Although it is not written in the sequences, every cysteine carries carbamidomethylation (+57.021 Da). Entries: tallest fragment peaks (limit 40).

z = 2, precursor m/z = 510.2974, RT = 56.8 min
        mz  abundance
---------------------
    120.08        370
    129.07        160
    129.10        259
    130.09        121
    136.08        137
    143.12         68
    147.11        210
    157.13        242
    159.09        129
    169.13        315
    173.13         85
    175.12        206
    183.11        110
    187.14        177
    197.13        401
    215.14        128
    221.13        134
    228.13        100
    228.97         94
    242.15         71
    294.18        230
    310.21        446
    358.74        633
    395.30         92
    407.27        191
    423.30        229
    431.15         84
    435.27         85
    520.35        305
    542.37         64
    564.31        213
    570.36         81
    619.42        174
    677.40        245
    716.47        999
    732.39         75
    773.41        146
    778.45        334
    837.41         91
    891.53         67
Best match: GALTLEFIR
Match probability: 99%
PTMs: none
Error: -0.9 ppm
Explained intensity: 22%
Bonds covered: 7 of 8
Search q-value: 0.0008
Observed mass: 1018.580 Da
Order not fixed by the main ion series: G1-A2
Marked peaks: 120.08: immonium F, 778.45: y6, 677.40: y5, 564.31: y4, 175.12: y1, 129.07: b2, 435.27: y3, 732.39: b7, 242.15: b3, 891.53: y7

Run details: Sample details: organism: Metallosphaera javensis; material: whole cells; treatment: none (host monoculture). The proteins were cleaved with trypsin. Peptides were fragmented with HCD and the spectra were recorded on Orbitrap Exploris 480.